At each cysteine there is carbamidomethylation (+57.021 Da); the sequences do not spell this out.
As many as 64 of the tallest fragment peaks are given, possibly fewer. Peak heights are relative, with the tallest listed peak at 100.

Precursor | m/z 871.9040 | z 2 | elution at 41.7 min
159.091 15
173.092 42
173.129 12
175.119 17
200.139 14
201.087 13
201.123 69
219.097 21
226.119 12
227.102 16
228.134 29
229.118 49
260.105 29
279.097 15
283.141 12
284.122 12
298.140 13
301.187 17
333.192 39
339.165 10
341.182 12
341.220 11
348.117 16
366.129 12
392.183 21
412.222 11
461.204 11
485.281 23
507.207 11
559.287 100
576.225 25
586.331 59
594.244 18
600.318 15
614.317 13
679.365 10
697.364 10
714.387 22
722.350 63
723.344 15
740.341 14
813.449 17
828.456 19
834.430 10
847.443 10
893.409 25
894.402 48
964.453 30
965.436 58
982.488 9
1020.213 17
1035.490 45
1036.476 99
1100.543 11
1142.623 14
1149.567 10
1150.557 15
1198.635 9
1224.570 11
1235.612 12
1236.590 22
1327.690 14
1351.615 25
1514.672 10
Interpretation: DLYDSIAAGN[Deamidated]YPEWK, probability 95%
Formula: C80H111N17O27
Calculated monoisotopic mass: 1741.7835 Da
Precursor mass error: +5.7 ppm
Residues whose order the peaks leave open: D1-L2, G9-N10, P12-E13, W14-K15
Annotated peaks:
| m/z | ion |
|---|---|
| 559.287 | y4 |
| 1036.476 | y9 |
| 201.123 | a2 |
| 722.350 | y5 |
| 965.436 | y8 |
| 229.118 | b2 |
| 894.402 | y7 |
| 333.192 | y2 |
| 576.225 | b5-H2O |
| 1351.615 | y12 |
| 1236.590 | y11 |
| 392.183 | b3 |
| 594.244 | b5 |
| 348.117 | int. YDS-H2O |
| 227.102 | int. PE |
| 159.091 | imm(W) |
| 279.097 | int. YD |
| 366.129 | int. YDS |
| 507.207 | b4 |
| 1514.672 | y13 |
| 1149.567 | y10 |

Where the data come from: The material is from Nicotiana benthamiana. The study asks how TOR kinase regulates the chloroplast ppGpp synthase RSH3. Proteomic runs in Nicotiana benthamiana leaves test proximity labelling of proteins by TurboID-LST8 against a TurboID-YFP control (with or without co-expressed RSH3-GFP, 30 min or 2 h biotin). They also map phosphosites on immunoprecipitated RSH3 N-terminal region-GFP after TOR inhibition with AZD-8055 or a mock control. Sample conditions: material: leaf; treatment: AZD-8055 (TOR inhibitor); dose: 10 µM. Digestion enzyme: trypsin. Spectra were recorded on Q Exactive using HCD fragmentation.